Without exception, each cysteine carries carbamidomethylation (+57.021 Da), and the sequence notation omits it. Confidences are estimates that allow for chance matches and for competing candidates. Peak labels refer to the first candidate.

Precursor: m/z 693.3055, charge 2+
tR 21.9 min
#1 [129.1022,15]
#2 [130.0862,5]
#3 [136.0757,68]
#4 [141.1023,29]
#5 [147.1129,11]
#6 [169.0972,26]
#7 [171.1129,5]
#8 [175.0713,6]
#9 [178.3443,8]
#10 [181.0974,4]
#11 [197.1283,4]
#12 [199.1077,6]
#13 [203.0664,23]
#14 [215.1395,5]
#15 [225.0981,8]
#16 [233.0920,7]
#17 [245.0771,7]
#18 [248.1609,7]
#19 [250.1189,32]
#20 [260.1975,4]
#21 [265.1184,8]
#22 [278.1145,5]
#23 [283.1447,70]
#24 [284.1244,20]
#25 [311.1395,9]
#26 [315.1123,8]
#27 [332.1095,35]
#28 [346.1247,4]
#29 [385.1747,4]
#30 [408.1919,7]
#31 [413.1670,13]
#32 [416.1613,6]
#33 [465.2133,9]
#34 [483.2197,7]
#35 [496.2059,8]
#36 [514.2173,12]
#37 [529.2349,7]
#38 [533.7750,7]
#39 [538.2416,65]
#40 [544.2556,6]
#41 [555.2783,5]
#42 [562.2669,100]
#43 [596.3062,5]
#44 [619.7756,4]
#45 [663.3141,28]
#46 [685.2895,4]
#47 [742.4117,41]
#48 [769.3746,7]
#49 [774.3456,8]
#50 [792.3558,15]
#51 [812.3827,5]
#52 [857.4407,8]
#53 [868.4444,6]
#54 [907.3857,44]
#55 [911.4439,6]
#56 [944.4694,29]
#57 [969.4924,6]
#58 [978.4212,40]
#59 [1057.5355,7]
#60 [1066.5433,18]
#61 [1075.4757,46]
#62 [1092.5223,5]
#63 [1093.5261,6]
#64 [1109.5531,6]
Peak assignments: 562.2669 [y5], 283.1447 [a2], 136.0757 [Imm-Y], 538.2416 [y10 2+], 1075.4757 [y10], 907.3857 [y8], 978.4212 [b9], 141.1023 [int PA-CO], 663.3141 [y6], 169.0972 [int PA], 284.1244 [int PAD], 792.3558 [y7], 129.1022 [y1-H2O], 413.1670 [int PADE], 514.2173 [int PADET], 147.1129 [y1], 311.1395 [b2], 465.2133 [y4], 315.1123 [int PGC], 774.3456 [y7-H2O], 245.0771 [int DE], 408.1919 [b3], 529.2349 [y10-H2O 2+], 248.1609 [y2], 199.1077 [int TP], 416.1613 [int TPGC], 544.2556 [y5-H2O], 130.0862 [y1-NH3], 171.1129 [int TP-CO], 181.0974 [int TP-H2O], 385.1747 [int ETPG], 346.1247 [int DET], 619.7756 [y11 2+]
Shortlist:
  FYPADETPGCTK | 0.99
Modifications: only the fixed ones
Chemical formula: C61H88N14O21S
Calculated mass: 1384.5969 Da
Bond coverage: 11 of 11
Termini: one end was not made by the enzyme
Residues whose order the peaks leave open: none

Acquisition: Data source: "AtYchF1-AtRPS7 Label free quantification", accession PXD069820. The sample under study is from Arabidopsis thaliana. The sample: material: whole seedlings; time: 11 days old. Protease for the digest: trypsin. The fragmentation method was HCD, and the measurements were made on Orbitrap Fusion Lumos.